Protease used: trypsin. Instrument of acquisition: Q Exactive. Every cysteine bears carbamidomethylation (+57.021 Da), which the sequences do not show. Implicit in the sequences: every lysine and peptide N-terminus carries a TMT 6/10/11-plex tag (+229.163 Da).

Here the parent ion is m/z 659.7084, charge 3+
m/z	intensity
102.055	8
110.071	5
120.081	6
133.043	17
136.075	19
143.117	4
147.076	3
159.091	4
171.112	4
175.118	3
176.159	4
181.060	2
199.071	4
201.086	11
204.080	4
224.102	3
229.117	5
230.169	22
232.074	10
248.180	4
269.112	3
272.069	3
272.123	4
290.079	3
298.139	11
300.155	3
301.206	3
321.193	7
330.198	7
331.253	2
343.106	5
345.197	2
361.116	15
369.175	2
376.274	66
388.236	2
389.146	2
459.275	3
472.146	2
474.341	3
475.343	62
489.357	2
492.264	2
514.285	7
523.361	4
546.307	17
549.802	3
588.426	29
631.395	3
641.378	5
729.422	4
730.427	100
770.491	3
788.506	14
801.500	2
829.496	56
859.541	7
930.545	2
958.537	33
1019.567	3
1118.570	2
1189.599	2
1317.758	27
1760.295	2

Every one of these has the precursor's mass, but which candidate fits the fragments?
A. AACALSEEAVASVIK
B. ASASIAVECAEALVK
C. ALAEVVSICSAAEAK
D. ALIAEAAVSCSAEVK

ASASIAVECAEALVK, choice B. Matched b and y ions: 4 for A, 15 for B, 2 for C and 3 for D.

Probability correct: 99%
Explained peaks: [(102.055, "imm E"), (133.043, "imm C(cam)"), (143.117, "AV-CO internal"), (171.112, "AV internal"), (201.086, "AE internal"), (204.080, "CA-CO internal"), (229.117, "VE internal"), (230.169, "whole tag"), (232.074, "CA internal"), (272.069, "EC-H2O internal"), (272.123, "AEA internal"), (290.079, "EC internal"), (300.155, "AVE internal"), (301.206, "b1"), (343.106, "ECA-H2O internal"), (361.116, "ECA internal"), (376.274, "y1"), (388.236, "b2"), (389.146, "VEC internal"), (459.275, "b3"), (475.343, "y2"), (546.307, "b4"), (588.426, "y3"), (641.378, "b5-H2O"), (730.427, "b6"), (770.491, "y5-H2O"), (788.506, "y5"), (801.500, "a7"), (829.496, "b7"), (859.541, "y6"), (930.545, "a8"), (958.537, "b8"), (1019.567, "y7"), (1118.570, "b9"), (1189.599, "b10")]